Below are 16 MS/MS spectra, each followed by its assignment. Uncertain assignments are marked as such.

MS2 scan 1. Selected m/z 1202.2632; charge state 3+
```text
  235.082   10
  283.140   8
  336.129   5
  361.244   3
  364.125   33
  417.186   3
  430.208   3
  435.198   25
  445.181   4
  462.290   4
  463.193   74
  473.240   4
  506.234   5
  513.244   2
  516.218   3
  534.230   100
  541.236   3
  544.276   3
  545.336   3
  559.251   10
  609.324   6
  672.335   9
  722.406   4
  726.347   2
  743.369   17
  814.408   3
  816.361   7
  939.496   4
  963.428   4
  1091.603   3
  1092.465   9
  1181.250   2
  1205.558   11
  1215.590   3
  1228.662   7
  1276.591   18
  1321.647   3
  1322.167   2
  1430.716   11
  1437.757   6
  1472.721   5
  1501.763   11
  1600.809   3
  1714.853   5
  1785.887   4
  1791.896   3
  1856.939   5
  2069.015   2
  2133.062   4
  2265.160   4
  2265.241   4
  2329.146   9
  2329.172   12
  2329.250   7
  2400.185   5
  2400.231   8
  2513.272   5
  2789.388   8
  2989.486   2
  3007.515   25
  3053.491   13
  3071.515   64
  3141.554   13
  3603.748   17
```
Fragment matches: none made
Best candidate: unknown

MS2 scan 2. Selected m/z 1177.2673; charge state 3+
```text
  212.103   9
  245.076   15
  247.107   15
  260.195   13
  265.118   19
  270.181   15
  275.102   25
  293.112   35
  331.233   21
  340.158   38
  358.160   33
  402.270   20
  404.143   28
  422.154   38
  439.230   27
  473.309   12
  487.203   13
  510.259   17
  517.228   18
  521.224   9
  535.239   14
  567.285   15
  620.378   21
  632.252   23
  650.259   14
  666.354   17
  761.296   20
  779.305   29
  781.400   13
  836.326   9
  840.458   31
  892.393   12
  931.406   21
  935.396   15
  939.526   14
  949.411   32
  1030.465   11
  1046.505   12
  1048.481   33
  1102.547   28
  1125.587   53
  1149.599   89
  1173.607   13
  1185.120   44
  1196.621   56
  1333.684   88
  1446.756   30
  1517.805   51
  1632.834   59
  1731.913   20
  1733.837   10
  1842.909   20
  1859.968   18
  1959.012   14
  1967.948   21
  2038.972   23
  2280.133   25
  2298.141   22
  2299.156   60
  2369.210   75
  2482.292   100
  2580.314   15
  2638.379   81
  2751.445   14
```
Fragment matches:
- internal-PN, 212.103
- internal-DE, 245.076
- y2, 260.195
- a2, 265.118
- internal-LGV, 270.181
- b2-H2O, 275.102
- b2, 293.112
- y3, 331.233
- internal-PNQ, 340.158
- internal-EID, 358.160
- y4, 402.270
- b3-H2O, 404.143
- b3, 422.154
- internal-PNQV, 439.230
- y5, 473.309
- internal-EIDE, 487.203
- b4-H2O, 517.228
- internal-YEID, 521.224
- b4, 535.239
- internal-PNQVQ, 567.285
- y6, 620.378
- b5-H2O, 632.252
- b5, 650.259
- internal-PNQVQV, 666.354
- b6-H2O, 761.296
- b6, 779.305
- y8, 840.458
- b7, 892.393
- b8-H2O, 931.406
- y9, 939.526
- b8, 949.411
- b9-H2O, 1030.465
- b9, 1048.481
- y11, 1125.587
- y22²⁺, 1149.599
- y23²⁺, 1185.120
- y12, 1196.621
- y13, 1333.684
- y14, 1446.756
- y15, 1517.805
- y16, 1632.834
- y17, 1731.913
- y18-NH3, 1842.909
- y18, 1859.968
- y19, 1959.012
- y22-H2O, 2280.133
- y23, 2369.210
- y24, 2482.292
- y26, 2638.379
- y27, 2751.445
Best candidate: EYEIDELGVLAPNQVQVDALHAGEVGYFAAAIK
Confidence in the match: 99%
Formula: C160H245N39O51 | Cleavages seen: 26 of 32 | Order not fixed by the main ion series: E1-Y2, P12-Q14, G23-E24, G26-Y27, I32-K33

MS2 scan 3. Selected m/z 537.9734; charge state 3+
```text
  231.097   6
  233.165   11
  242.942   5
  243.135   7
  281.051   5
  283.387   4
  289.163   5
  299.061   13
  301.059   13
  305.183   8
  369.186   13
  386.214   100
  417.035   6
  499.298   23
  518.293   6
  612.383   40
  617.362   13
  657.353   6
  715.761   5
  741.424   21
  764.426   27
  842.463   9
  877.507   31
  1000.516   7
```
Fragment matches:
- y5, 612.383
- y6, 741.424
- y7, 842.463
- b10, 1000.516
Best candidate: VAALSSIQTENPLLR
Confidence in the match: 60%
Competing matches: anything else - 40%

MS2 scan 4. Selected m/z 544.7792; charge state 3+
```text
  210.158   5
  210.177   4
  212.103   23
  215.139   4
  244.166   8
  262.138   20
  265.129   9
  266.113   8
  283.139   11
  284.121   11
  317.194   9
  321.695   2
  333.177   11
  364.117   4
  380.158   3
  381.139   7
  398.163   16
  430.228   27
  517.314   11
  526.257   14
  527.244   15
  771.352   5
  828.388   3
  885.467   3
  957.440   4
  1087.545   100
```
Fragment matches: none made
Best candidate: unknown

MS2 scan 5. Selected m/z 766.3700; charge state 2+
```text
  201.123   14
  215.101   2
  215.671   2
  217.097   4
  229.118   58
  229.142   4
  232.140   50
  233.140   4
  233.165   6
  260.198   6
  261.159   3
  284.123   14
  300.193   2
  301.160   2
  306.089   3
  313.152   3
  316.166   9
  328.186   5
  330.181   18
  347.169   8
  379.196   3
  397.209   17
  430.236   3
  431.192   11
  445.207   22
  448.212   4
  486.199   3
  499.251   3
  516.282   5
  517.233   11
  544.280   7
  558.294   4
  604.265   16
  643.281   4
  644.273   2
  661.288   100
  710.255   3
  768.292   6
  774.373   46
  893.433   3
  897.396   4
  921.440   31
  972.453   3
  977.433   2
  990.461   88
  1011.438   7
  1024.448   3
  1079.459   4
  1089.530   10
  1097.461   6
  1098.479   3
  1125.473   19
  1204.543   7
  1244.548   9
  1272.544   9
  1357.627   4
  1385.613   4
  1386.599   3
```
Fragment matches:
- y2, 260.198
- y7, 893.433
- b7, 897.396
- b8, 1011.438
- b9, 1125.473
- a10, 1244.548
- b10, 1272.544
- a11, 1357.627
- b11, 1385.613
Best candidate: (pyro)-QELEREENNFLK
Confidence in the match: 45%
Competing matches: anything else - 55%

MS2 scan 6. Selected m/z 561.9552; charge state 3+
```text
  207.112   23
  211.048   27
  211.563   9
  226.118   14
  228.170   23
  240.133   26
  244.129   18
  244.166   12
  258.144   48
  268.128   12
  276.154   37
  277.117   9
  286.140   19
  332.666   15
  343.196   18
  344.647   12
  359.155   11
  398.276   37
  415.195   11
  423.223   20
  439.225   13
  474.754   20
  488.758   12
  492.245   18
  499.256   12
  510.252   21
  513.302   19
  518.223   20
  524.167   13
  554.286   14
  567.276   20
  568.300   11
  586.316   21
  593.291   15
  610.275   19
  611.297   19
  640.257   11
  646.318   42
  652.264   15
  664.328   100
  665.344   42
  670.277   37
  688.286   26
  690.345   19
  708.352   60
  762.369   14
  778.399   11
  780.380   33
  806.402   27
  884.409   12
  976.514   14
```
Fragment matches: none made
Best candidate: no peptide assigned

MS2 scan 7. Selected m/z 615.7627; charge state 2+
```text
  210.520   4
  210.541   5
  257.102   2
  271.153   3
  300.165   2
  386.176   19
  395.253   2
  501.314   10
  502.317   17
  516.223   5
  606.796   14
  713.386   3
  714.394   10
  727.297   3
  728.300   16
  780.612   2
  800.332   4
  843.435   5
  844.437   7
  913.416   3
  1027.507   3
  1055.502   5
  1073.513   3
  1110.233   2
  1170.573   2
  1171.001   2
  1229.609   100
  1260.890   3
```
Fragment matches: none made
Best candidate: no peptide assigned

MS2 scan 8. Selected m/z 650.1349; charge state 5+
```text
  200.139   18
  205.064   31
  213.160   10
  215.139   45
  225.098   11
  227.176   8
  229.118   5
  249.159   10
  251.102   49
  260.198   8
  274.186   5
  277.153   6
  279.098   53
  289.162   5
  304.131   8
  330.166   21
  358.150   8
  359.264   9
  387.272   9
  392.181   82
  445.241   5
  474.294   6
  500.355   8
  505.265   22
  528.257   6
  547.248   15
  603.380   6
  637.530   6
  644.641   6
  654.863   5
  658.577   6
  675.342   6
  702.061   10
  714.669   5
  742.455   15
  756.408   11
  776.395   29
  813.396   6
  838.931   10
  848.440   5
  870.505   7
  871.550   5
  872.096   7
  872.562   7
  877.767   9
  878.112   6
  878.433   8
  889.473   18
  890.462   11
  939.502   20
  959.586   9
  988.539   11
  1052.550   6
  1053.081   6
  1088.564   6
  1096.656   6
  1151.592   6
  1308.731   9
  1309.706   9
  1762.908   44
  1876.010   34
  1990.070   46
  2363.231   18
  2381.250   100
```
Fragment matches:
- b2, 205.064
- y3, 289.162
- b3, 304.131
- y8²⁺, 445.241
- y5, 547.248
- y6, 675.342
- y7, 776.395
- y24³⁺, 877.767
- y8, 889.473
- y9, 988.539
- y10, 1151.592
Best candidate: GM(ox)VLAKPGSITPHTNFEAEVYVLTKEEGGR
Confidence in the match: 90%
Formula: C143H228N38O46S | Cleavages seen: 10 of 29 | Order not fixed by the main ion series: G1-M2, L4-K6, P7-V20, G28-R30

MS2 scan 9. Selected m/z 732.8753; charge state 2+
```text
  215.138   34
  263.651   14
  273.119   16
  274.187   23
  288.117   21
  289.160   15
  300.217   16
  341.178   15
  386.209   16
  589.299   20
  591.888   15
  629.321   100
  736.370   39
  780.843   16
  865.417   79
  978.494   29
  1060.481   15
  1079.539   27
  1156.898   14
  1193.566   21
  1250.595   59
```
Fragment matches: none made
Best candidate: no confident match

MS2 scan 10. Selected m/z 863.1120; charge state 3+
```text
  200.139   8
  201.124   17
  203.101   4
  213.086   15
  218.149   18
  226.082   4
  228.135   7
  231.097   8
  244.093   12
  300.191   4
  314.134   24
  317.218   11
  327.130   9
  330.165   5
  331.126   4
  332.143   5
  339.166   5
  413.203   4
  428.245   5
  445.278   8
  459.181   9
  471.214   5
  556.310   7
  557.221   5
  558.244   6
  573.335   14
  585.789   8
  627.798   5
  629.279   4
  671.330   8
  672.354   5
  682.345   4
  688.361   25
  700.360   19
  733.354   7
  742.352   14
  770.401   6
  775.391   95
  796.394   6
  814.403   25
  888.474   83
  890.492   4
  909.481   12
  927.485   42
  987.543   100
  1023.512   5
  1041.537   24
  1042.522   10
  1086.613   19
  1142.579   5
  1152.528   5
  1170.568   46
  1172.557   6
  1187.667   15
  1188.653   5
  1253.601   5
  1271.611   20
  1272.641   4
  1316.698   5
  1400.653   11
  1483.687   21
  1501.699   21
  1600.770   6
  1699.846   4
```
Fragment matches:
- y2-H2O, 200.139
- a2, 201.124
- internal-ET-CO, 203.101
- internal-ET-H2O, 213.086
- y2, 218.149
- internal-NE-H2O, 226.082
- internal-NL, 228.135
- internal-ET, 231.097
- internal-NE, 244.093
- y3-NH3, 300.191
- internal-TET-H2O, 314.134
- y3, 317.218
- internal-ETV, 330.165
- internal-SDQ, 331.126
- internal-TET, 332.143
- y4-NH3, 428.245
- y4, 445.278
- internal-SDQQ, 459.181
- y5-NH3, 556.310
- y5, 573.335
- b10²⁺, 585.789
- b11-NH3²⁺, 627.798
- y6-NH3, 671.330
- b6-H2O, 682.345
- y6, 688.361
- b6, 700.360
- b13-H2O²⁺, 742.352
- y7, 775.391
- b7-H2O, 796.394
- b7, 814.403
- y8, 888.474
- b8-H2O, 909.481
- b8, 927.485
- y9, 987.543
- b9-H2O, 1023.512
- b9, 1041.537
- y10, 1086.613
- a10, 1142.579
- b10, 1170.568
- y11, 1187.667
- b11-H2O, 1253.601
- b11, 1271.611
- y12, 1316.698
- b12, 1400.653
- b13-H2O, 1483.687
- b13, 1501.699
- b14, 1600.770
- b15, 1699.846
Best candidate: EVDRTVNLNETETVVLSDQQVAK
Confidence in the match: 99%
Formula: C108H183N31O42 | Cleavages seen: 16 of 22 | Order not fixed by the main ion series: E1-V6, A22-K23

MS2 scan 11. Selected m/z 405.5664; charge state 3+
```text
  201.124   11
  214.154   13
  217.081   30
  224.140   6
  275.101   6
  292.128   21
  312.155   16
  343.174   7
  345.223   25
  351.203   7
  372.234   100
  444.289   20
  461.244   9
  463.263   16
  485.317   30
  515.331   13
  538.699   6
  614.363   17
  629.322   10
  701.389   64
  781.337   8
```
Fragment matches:
- y3, 345.223
- y4, 444.289
- y5, 515.331
- b7, 629.322
Best candidate: KDIAGSGAAVGLR
Confidence in the match: 90%
Formula: C51H91N17O17 | Cleavages seen: 4 of 12 | Order not fixed by the main ion series: K1-G7, G11-R13

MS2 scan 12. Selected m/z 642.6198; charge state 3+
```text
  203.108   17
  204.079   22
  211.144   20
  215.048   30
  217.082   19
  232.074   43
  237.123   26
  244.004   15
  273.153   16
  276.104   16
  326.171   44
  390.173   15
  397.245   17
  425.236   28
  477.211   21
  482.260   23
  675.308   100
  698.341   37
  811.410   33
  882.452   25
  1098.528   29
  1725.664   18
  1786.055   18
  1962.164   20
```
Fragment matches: none made
Best candidate: not identified

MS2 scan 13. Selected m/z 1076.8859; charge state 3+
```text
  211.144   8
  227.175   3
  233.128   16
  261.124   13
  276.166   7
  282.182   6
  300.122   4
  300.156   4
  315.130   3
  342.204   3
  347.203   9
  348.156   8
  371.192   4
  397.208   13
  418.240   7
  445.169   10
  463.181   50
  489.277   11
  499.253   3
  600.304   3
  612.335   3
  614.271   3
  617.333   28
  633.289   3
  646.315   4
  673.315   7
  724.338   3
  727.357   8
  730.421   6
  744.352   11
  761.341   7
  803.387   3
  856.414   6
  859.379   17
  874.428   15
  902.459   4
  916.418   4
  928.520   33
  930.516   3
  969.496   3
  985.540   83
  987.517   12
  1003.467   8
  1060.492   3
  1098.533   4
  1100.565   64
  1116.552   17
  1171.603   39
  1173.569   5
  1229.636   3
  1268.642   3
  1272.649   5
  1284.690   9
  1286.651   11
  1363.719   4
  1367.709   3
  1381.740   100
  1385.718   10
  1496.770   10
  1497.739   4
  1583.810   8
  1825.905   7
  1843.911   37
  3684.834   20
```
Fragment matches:
- internal-PL, 211.144
- b2, 227.175
- internal-PY-CO, 233.128
- internal-PY, 261.124
- y2, 276.166
- internal-PLA, 282.182
- internal-LDA, 300.156
- internal-DAAG, 315.130
- b3, 342.204
- y3, 347.203
- internal-PYS, 348.156
- internal-LDAA, 371.192
- internal-DPLA, 397.208
- y4, 418.240
- internal-PYSD, 463.181
- y5, 489.277
- y6-NH3, 600.304
- b7, 612.335
- y6, 617.333
- internal-PYSDPL, 673.315
- b8, 727.357
- y7, 730.421
- b9-H2O, 856.414
- b9, 874.428
- y9, 928.520
- b10-H2O, 969.496
- y10, 985.540
- b10, 987.517
- b11-H2O, 1098.533
- y11, 1100.565
- b11, 1116.552
- y12, 1171.603
- b12, 1229.636
- b13-H2O, 1268.642
- y13, 1284.690
- b13, 1286.651
- y14-H2O, 1363.719
- b14-H2O, 1367.709
- y14, 1381.740
- b14, 1385.718
- y15, 1496.770
- y16, 1583.810
- y18-H2O, 1825.905
- y18, 1843.911
Best candidate: ILDAAGADFIELGVPYSDPLADGPTIQAAATR
Confidence in the match: 99%
Formula: C144H226N36O48 | Cleavages seen: 24 of 31 | Order not fixed by the main ion series: A4-A7, P15-Y16, P24-T25, T31-R32

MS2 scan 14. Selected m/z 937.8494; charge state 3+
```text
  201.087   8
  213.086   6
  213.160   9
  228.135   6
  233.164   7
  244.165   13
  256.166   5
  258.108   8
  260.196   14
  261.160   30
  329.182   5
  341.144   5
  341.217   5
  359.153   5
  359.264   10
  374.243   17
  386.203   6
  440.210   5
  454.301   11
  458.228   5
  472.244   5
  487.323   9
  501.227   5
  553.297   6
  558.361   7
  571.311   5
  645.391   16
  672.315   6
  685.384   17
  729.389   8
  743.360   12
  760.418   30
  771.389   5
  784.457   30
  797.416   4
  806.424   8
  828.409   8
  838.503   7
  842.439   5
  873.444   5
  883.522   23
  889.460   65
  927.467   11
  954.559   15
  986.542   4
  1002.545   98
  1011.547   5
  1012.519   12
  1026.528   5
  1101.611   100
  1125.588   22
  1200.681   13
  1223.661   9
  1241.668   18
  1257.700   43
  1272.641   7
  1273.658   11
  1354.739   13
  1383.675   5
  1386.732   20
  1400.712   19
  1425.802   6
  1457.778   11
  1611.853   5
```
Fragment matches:
- internal-AE, 201.087
- internal-LV, 213.160
- internal-QV, 228.135
- y4²⁺, 244.165
- internal-GVV, 256.166
- internal-AEG, 258.108
- y2, 260.196
- internal-NTL, 329.182
- internal-QVL, 341.217
- internal-AGTE, 359.153
- y3, 359.264
- internal-SAQV, 386.203
- y4, 487.323
- y5, 558.361
- y6, 645.391
- b6, 685.384
- y14²⁺, 729.389
- y7, 760.418
- b7, 784.457
- b16²⁺, 806.424
- b8, 883.522
- y8, 889.460
- b9, 954.559
- y9, 1002.545
- y10, 1101.611
- y11, 1200.681
- b12-H2O, 1223.661
- b12, 1241.668
- y12, 1257.700
- y13, 1386.732
- b14, 1425.802
- y14, 1457.778
- b16, 1611.853
Best candidate: VKENTLVVAGTEIAEGVVIEDSAQVLK
Confidence in the match: 99%
Formula: C123H211N31O43 | Cleavages seen: 18 of 26 | Order not fixed by the main ion series: V1-L6, G10-E12, L26-K27

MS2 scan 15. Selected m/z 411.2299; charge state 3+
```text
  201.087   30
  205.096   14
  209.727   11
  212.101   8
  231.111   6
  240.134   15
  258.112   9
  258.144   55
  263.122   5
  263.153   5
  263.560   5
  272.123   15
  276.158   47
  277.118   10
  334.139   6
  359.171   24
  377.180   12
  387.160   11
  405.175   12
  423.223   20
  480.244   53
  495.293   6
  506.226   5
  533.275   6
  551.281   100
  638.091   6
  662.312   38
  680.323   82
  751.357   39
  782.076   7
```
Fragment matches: none made
Best candidate: no reliable match

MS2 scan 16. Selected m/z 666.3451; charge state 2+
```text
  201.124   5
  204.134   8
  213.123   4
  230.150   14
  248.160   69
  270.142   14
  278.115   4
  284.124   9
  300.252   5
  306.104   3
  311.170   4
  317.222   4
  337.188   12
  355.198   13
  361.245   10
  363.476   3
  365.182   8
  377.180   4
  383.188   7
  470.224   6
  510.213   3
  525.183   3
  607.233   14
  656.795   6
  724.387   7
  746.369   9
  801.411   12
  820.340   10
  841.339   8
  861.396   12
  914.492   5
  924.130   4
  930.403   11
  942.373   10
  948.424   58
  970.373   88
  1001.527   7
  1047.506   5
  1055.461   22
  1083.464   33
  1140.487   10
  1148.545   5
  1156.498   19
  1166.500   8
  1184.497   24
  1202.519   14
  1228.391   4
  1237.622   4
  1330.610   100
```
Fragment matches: none made
Best candidate: no reliable match

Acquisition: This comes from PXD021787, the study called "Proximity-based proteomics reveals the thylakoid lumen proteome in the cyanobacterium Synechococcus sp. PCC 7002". The study's record names Synechococcus sp. and Picosynechococcus sp. PCC 7002. Peptides were produced with trypsin as the protease. The instrument used was Q Exactive HF-X. The peak lists were processed by MaxQuant, which moves fragments of known charge to their 1+ m/z.